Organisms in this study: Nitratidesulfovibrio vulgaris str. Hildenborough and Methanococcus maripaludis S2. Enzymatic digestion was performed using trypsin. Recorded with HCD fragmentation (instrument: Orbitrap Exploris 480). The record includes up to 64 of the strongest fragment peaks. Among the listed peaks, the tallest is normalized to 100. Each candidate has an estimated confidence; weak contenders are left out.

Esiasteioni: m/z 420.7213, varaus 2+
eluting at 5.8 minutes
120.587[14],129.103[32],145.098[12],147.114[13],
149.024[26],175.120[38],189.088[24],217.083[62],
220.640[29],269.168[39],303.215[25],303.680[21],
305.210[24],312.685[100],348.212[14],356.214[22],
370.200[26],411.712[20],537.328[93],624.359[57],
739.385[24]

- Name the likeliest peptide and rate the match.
  TDSPHKR 99%

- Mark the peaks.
  y1 +R (175.120), y2 +K (303.215), y4 +PH (537.328), y4(2+) (269.168), y5 +S (624.359), y5(2+) (312.685), y6 +D (739.385), y6(2+) (370.200), b2 +TD (217.083), y5-H2O(2+) (303.680), a2 (189.088), precursor-H2O(2+) (411.712)

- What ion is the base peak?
  You are looking at y5(2+) at m/z 312.685, which corresponds to the last 5 residues (SPHKR), charge 2+.

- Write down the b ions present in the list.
  b2.

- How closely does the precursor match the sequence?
  The deviation from the calculated m/z of 420.7198 is +3.7 ppm.